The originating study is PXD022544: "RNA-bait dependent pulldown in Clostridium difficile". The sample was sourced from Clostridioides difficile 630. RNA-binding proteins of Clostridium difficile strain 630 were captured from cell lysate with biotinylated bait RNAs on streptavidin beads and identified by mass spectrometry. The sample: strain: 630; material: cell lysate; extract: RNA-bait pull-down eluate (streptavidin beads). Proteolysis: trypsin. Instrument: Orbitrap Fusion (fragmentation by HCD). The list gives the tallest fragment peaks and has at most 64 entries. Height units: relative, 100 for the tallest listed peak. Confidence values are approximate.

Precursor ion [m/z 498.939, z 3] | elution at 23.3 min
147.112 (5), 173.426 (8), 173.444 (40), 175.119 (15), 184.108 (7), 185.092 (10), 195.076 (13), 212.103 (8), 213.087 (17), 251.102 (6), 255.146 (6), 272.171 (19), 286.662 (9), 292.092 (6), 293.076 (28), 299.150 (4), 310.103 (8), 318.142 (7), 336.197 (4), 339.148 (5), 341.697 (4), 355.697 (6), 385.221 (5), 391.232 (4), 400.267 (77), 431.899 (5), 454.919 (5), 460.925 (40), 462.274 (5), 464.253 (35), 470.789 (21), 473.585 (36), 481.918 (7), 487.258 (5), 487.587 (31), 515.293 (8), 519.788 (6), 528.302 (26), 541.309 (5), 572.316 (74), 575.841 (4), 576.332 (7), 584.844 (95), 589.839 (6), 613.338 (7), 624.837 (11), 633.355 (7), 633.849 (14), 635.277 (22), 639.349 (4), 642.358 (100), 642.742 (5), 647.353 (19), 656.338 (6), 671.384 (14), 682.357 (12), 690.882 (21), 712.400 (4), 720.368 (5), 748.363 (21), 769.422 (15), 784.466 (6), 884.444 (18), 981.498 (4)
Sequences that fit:
1. NPDIDRLVGDKPR - 99%
Modified residues: none
Molecular formula: C63H107N21O21
Theoretical neutral mass: 1493.7950 Da
Share of listed intensity explained: 61%
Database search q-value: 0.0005
Taxon: Clostridioides difficile
Order not fixed by the main ion series: none
Peak identities:
642.358 → y11++
584.844 → y10++
400.267 → y3
572.316 → y5
460.925 → y12+++
528.302 → y9++
470.789 → y8++
690.882 → y12++
272.171 → y2
213.087 → int(PD)
175.119 → y1
633.849 → y11-NH3++
671.384 → y6
195.076 → b2-NH3
185.092 → int(PD-CO)
286.662 → y5++
310.103 → b3-NH3
515.293 → y4
212.103 → b2
633.355 → y11-H2O++
576.332 → y10-NH3++
184.108 → a2
784.466 → y7
255.146 → y2-NH3
519.788 → y9-NH3++
462.274 → y8-NH3++
385.221 → int(IDR)
575.841 → y10-H2O++
336.197 → y6++